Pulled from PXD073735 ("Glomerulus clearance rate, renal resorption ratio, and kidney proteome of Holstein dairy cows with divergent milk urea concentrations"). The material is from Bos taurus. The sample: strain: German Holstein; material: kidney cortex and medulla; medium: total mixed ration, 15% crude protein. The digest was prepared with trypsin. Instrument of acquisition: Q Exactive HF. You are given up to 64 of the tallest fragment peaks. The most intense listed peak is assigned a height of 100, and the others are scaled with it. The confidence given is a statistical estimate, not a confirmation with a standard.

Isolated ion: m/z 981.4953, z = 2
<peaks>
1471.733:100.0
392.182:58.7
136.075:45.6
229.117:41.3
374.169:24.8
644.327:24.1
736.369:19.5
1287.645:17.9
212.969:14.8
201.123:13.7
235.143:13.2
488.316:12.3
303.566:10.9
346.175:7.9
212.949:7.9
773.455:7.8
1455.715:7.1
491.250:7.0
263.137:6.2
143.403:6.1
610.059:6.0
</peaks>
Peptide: EVYVPSPSNSEAVDLVTR
Confidence: 90%
Other contenders: none
Mods: none
Chemical formula: C85H136N22O31
Monoisotopic mass: 1960.9742 Da
Mass error: +0.9 ppm
Bonds covered: 6 of 17
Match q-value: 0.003
Measured neutral mass: 1960.976 Da
Interpreted peaks:
<peaks>
1471.733:100.0 y14
392.182:58.7 b3
136.075:45.6 imm. Y
229.117:41.3 b2
374.169:24.8 b3-18
644.327:24.1 y12(2+)
736.369:19.5 y14(2+)
1287.645:17.9 y12
212.969:14.8 none
201.123:13.7 a2
235.143:13.2 internal VY-28
488.316:12.3 y4
303.566:10.9 none
346.175:7.9 none
212.949:7.9 none
773.455:7.8 y7
1455.715:7.1 none
491.250:7.0 b4
263.137:6.2 internal VY
143.403:6.1 none
610.059:6.0 none
</peaks>